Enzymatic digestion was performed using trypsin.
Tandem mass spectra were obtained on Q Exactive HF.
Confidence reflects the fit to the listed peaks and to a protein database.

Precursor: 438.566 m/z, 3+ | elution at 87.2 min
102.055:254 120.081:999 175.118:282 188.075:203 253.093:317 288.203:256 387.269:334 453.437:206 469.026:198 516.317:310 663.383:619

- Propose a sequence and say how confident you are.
  EGLDHVFEVLR, firm

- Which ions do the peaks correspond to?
  m/z 175.118: y1
m/z 288.203: y2
m/z 387.269: y3
m/z 516.317: y4
m/z 663.383: y5
m/z 102.055: a1
m/z 253.093: internal-DH
m/z 120.081: imm(F)

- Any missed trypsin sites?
  None were missed.

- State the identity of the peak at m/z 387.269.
  That's y3 at m/z 387.269, in other words the last 3 residues (VLR), charge 1+.

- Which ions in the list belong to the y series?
  y1, y2, y3, y4 and y5.

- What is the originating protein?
  CarD family transcriptional regulator (NMQ05_13695, A0ACD4B3E5, Microbacterium maritypicum), residues 65 to 75.